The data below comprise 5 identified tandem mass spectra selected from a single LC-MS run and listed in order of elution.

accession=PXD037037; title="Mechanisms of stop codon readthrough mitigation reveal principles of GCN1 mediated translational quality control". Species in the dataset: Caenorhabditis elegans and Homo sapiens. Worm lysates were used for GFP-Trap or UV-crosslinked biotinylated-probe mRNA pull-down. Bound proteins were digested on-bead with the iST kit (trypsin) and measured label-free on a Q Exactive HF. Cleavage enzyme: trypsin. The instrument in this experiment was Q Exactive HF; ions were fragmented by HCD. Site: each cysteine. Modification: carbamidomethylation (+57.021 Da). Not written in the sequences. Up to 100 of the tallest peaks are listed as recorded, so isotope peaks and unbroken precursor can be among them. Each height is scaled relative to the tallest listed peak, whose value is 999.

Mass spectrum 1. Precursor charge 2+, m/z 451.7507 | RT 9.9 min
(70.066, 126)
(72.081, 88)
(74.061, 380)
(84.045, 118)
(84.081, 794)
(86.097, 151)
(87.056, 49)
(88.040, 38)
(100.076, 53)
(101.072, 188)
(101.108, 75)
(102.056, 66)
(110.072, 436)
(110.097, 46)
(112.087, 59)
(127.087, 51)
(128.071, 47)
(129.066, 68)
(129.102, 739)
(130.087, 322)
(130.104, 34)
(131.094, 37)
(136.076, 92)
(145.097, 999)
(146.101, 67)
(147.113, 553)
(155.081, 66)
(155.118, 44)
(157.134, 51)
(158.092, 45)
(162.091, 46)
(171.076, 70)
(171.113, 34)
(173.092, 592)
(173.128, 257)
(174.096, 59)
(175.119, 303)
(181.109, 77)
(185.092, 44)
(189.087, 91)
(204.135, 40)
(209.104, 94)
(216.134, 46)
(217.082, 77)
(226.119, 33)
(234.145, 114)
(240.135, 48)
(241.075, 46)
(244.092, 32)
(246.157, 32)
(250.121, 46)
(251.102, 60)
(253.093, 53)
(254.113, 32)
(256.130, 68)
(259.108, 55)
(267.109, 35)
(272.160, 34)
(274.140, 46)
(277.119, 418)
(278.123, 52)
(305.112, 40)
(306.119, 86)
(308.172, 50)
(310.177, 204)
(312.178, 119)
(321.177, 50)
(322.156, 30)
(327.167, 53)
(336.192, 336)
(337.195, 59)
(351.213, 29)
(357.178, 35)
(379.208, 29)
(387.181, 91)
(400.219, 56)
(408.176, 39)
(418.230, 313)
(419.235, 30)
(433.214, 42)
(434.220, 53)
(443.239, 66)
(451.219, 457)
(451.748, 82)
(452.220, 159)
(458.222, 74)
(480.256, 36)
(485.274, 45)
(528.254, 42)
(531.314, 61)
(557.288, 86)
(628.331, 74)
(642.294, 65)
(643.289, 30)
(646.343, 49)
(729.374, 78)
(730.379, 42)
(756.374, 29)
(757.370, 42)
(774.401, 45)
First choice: KQDIPSSK, 0.99
Formula: C38H67N11O14
Calculated monoisotopic mass: 901.4869 Da
Intensity explained: 35%
Bond coverage: 7 of 7
Protein: Uncharacterized protein (CELE_Y53F4A.2, Q9NAC9)
Protein positions: 64-71
Taxon: Caenorhabditis elegans
Explained peaks: immonium P 70.066, immonium Q-NH3 84.045, immonium K-NH3 84.081, immonium L/I 86.097, immonium D 88.040, immonium Q 101.072, a1 101.108, y1-H2O 129.102, y1-NH3 130.087, y1-H2O isotope 130.104, y1 147.113, y2-H2O 216.134, y2 234.145, b2-NH3 240.135, y3 321.177, int. QDI 357.178, y4-H2O 400.219, y4 418.230, y4 isotope 419.235, precursor-NH3(2+) 443.239, precursor(2+) 451.748, b4 485.274, y5 531.314, y6-H2O 628.331, y6 646.343, y7-NH3 757.370, y7 774.401

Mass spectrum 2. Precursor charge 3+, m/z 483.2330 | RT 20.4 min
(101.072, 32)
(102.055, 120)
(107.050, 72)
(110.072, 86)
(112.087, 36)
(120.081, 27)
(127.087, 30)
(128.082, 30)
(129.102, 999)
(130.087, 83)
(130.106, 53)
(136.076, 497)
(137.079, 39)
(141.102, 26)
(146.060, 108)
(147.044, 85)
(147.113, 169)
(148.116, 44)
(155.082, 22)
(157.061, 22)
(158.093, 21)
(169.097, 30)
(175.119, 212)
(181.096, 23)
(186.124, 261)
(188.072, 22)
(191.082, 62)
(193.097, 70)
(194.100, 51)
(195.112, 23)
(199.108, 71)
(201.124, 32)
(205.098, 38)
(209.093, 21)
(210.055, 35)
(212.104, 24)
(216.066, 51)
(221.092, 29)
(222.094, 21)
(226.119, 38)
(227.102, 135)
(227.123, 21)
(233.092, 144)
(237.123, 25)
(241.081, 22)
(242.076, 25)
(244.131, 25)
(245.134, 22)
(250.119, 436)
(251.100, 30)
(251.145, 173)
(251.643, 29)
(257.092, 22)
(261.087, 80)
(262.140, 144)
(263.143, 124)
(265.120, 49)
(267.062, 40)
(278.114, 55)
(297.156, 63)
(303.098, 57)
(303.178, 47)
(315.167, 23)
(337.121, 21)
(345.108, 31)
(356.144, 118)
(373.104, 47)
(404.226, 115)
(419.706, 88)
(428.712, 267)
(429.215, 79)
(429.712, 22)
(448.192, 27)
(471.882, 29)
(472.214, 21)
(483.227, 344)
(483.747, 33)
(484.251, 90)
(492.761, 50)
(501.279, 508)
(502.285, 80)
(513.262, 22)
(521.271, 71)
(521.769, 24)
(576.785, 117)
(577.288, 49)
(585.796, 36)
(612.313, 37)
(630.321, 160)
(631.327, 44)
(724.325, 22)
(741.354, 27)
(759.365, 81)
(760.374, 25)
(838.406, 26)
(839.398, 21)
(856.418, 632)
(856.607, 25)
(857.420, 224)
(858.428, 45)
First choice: NYEGKPEEPTQR, 0.99
Formula: C61H94N18O23
Calculated monoisotopic mass: 1446.6739 Da
Intensity explained: 58%
Bond coverage: 10 of 11
Protein: Major facilitator superfamily (MFS) profile domain-containing protein (mct-2, Q9UAT3)
Protein positions: 242-253
Taxon: Caenorhabditis elegans
Explained peaks: immonium Q 101.072, immonium E 102.055, immonium R-NH3 112.087, immonium Y 136.076, immonium Y isotope 137.079, y1-NH3 158.093, y1 175.119, int. PT-H2O 181.096, int. GK 186.124, int. PT 199.108, int. PE-H2O 209.093, int. PE 227.102, a2 250.119, y4(2+) 251.145, y4(2+) isotope 251.643, b2-NH3 261.087, b2 278.114, int. EGK-H2O 297.156, y2 303.178, int. EGK 315.167, int. PEE 356.144, y3 404.226, y7-H2O(2+) 419.706, y7(2+) 428.712, y7(2+) isotope 429.215, y8(2+) 492.761, y4 501.279, y4 isotope 502.285, y9(2+) 521.271, y9(2+) isotope 521.769, y10-H2O(2+) 576.785, y10-H2O(2+) isotope 577.288, y10(2+) 585.796, y5-H2O 612.313, y5 630.321, y5 isotope 631.327, y6-H2O 741.354, y6 759.365, y6 isotope 760.374, y7-H2O 838.406, y7-NH3 839.398, y7 856.418, y7 isotope 857.420, y7 2nd isotope 858.428

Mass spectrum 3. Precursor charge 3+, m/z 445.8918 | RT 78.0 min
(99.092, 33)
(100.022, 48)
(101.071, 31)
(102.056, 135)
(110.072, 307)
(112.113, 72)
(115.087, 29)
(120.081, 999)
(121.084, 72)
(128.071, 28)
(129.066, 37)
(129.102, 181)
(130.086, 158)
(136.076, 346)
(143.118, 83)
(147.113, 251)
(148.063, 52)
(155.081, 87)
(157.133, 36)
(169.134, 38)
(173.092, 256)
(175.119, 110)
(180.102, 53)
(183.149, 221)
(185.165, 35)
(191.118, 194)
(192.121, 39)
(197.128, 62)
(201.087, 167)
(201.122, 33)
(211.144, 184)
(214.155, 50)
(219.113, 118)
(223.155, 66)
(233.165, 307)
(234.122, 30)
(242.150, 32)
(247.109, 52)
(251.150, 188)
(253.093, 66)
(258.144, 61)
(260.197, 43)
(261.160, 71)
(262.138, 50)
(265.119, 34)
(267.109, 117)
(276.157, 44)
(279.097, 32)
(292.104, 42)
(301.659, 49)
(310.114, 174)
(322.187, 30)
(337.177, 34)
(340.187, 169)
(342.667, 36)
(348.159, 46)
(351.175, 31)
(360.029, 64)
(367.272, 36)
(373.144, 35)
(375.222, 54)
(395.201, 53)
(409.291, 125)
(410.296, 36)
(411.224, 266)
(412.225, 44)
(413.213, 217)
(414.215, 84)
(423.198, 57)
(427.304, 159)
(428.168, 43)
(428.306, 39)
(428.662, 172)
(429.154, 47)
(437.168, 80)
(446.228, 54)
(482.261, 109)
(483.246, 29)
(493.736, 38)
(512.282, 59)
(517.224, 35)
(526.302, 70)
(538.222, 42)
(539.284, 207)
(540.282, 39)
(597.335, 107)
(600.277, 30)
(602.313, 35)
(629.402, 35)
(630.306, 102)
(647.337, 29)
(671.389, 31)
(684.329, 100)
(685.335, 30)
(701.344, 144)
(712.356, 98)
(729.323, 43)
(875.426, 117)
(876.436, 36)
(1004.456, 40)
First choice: LFAEYDALHEK, 0.99
Formula: C62H90N14O19
Calculated monoisotopic mass: 1334.6507 Da
Intensity explained: 40%
Bond coverage: 9 of 10
Explained peaks: immonium E 102.056, immonium H 110.072, immonium F 120.081, immonium F isotope 121.084, y1-H2O 129.102, y1-NH3 130.086, immonium Y 136.076, y1 147.113, a2 233.165, y2-H2O 258.144, b2 261.160, y2 276.157, int. ALH 322.187, y3-H2O 395.201, y3 413.213, y3 isotope 414.215, y8-H2O(2+) 493.736, y4 526.302, y5 597.335, y6 712.356, y7 875.426, y7 isotope 876.436, y8 1004.456

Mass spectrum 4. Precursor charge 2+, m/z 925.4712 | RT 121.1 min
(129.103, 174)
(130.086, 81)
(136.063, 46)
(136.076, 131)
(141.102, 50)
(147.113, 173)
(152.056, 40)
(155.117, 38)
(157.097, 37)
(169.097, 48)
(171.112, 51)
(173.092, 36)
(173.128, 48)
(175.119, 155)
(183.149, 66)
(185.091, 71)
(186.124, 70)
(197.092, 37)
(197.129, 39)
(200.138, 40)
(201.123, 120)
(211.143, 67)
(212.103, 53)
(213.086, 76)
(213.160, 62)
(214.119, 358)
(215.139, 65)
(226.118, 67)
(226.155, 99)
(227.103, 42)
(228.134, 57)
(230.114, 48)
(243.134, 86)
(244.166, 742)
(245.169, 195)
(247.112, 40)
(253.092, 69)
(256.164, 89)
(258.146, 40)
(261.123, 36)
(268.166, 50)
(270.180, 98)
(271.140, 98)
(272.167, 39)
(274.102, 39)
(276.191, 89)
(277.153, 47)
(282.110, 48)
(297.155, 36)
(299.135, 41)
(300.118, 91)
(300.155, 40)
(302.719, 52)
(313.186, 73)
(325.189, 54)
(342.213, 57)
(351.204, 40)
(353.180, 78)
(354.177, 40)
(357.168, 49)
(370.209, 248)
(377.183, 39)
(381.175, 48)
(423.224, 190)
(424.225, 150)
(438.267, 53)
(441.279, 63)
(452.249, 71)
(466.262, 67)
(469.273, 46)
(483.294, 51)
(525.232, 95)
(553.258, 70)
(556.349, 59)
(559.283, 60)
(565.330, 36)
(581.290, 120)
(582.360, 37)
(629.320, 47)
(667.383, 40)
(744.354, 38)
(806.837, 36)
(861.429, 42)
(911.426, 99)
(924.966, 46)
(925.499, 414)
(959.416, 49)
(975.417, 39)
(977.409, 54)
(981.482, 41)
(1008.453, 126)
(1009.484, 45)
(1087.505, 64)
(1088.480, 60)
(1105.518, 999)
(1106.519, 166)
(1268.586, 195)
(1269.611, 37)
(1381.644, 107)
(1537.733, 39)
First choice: VNVGVLYPPNTDTEGFK, 0.99
Formula: C84H128N20O27
Calculated monoisotopic mass: 1848.9258 Da
Intensity explained: 48%
Bond coverage: 11 of 16
Protein: 3-dehydrosphinganine reductase (CELE_Y37E11AM.3, U4PBL3)
Protein positions: 217-233
Taxon: Caenorhabditis elegans
Explained peaks: y1-H2O 129.103, y1-NH3 130.086, immonium Y 136.076, y1 147.113, int. VG 157.097, a2 186.124, b2-NH3 197.092, int. PN 212.103, int. VL 213.160, b2 214.119, int. VGV 256.164, int. YP 261.123, int. GVL 270.180, int. NVG 271.140, y2-NH3 277.153, b3 313.186, a4 342.213, y3 351.204, b4-NH3 353.180, b4 370.209, a5 441.279, b5-NH3 452.249, b5 469.273, int. PPNTD 525.232, y10(2+) 553.258, b6-NH3 565.330, y5 581.290, b6 582.360, y8 911.426, y9 1008.453, y10-H2O 1087.505, y10-NH3 1088.480, y10 1105.518, y10 isotope 1106.519, y11 1268.586, y12 1381.644, y14 1537.733

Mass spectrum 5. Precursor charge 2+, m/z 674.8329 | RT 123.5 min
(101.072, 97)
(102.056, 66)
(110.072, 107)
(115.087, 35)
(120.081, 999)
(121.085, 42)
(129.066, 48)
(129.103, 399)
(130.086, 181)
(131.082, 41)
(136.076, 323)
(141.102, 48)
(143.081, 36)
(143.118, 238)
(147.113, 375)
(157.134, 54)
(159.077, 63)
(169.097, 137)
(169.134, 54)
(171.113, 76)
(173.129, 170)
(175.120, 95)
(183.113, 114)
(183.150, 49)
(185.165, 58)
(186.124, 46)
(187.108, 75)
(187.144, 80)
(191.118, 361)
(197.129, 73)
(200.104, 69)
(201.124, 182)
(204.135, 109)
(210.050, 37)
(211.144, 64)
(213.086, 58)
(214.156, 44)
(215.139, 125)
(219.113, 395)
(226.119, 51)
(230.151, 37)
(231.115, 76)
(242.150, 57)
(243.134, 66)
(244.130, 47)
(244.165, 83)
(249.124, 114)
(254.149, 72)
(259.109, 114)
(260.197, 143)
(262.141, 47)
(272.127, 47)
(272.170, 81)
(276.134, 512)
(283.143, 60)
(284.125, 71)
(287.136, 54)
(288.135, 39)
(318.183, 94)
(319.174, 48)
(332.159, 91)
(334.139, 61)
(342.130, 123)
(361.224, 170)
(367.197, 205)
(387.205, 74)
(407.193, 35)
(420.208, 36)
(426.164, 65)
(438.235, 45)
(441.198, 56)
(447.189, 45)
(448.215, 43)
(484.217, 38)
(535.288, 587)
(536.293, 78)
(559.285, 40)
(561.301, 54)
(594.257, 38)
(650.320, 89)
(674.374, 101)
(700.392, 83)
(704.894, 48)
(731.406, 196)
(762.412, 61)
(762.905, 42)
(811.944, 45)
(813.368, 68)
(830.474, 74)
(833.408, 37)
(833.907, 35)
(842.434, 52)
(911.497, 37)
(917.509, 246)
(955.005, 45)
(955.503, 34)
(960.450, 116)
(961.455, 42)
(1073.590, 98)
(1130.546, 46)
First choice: FAGIFYDPAYGK, 0.99
Formula: C67H89N13O17
Calculated monoisotopic mass: 1347.6499 Da
Intensity explained: 56%
Bond coverage: 10 of 11
Protein: 39S ribosomal protein L33, mitochondrial (CELE_R186.8, Q7YTL0)
Protein positions: 32-43
Taxon: Caenorhabditis elegans
Explained peaks: int. AG-CO 101.072, immonium F 120.081, immonium F isotope 121.085, int. AG 129.066, y1-H2O 129.103, y1-NH3 130.086, immonium Y 136.076, int. PA-CO 141.102, int. GI-CO 143.118, y1 147.113, int. PA 169.097, int. GI 171.113, y2-H2O 186.124, y2-NH3 187.108, a2 191.118, y2 204.135, int. DP 213.086, b2 219.113, int. AGI 242.150, b3 276.134, int. DPA 284.125, int. GIF 318.183, int. PAY 332.159, y3 367.197, y7(2+) 407.193, int. FYD 426.164, y4 438.235, int. YDPA 447.189, y5 535.288, y5 isotope 536.293, y6 650.320, y8 960.450, y8 isotope 961.455, y10 1130.546